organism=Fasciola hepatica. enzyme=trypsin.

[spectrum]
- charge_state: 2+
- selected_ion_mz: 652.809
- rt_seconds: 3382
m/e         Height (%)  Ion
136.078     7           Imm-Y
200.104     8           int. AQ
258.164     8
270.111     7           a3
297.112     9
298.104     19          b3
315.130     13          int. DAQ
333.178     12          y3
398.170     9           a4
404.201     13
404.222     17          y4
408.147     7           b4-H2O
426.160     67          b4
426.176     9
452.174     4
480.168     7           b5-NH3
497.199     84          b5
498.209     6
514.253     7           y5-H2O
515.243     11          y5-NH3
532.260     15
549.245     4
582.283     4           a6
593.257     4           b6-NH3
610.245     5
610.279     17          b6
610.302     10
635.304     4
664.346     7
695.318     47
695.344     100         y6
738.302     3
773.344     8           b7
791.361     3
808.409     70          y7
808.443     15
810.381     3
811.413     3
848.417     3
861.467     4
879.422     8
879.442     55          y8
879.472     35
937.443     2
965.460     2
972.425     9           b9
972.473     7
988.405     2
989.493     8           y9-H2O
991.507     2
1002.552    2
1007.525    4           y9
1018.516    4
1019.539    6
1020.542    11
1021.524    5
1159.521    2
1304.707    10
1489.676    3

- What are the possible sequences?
  [Gln->pyro-Glu]-QDAQALYQAGEK 0.99